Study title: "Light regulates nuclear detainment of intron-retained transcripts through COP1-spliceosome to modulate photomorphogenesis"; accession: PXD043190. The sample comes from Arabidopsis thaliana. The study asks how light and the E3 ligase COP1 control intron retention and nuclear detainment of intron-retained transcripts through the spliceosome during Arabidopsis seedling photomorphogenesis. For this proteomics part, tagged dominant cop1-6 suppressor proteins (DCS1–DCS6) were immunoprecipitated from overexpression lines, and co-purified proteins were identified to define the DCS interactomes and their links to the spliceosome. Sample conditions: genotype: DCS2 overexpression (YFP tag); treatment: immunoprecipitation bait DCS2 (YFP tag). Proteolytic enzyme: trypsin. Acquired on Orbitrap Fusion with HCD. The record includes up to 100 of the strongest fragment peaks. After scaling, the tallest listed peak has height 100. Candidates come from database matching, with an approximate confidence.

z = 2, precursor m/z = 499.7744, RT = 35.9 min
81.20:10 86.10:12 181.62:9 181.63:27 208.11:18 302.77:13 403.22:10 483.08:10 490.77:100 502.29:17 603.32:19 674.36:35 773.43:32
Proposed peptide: QPVATVRPM, probability 99%
Modified residues: none
Elemental formula: C43H75N13O12S
Mass error: -3.6 ppm
Share of listed intensity explained: 71%
Bond coverage: 4 of 8
Observed mass: 997.534 Da
Peptide ends: one end was not made by the enzyme
Order not fixed by the main ion series: Q1-P2, V6-M9
Marked peaks: 490.77 (prec-H2O^2), 674.36 (y6), 773.43 (y7), 603.32 (y5), 208.11 (b2-H2O), 502.29 (y4)